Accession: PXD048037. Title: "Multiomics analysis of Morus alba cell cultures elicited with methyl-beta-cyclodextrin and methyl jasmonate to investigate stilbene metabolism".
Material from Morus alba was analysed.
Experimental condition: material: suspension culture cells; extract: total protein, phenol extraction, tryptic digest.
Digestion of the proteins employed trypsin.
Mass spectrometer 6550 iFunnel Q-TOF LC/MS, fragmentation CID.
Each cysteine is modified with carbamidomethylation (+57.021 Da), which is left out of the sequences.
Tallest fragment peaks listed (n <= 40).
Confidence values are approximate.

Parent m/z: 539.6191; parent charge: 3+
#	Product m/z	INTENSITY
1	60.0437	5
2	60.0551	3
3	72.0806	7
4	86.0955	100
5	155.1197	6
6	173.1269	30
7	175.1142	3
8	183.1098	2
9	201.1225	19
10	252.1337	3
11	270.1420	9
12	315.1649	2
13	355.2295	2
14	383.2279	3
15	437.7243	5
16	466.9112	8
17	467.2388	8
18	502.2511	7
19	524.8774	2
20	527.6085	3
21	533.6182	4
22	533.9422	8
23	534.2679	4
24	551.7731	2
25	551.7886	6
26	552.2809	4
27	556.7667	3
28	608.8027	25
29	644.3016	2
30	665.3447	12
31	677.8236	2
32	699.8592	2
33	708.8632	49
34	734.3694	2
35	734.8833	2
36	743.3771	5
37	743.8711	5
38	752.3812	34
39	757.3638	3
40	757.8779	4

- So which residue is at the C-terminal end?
  The residue is arginine (R).

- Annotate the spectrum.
  y7 2+ 437.72; y8 2+ 502.25; y9 2+ 551.79; y10 2+ 608.80; y11 2+ 665.34; y12 2+ 708.86; y13 2+ 752.38; b2 201.12; y5-NH3 644.30; y6-NH3 743.38; y12-H2O 2+ 699.86; y13-NH3 2+ 743.87; b2-H2O 183.11; b3-H2O 270.14; b4-H2O 383.23; a2 173.13; parent-H2O 3+ 533.62; parent-NH3 3+ 533.94; internal-SIN 315.16; S immonium 60.04; V immonium 72.08; L/I immonium 86.10

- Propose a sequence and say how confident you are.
  LSSINVENVESNRR (confident, 99%)

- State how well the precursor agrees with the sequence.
  Referenced to the computed m/z of 539.6165, the error is +4.7 ppm.

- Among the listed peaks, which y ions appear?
  y7, y8, y9, y10, y11, y12 and y13.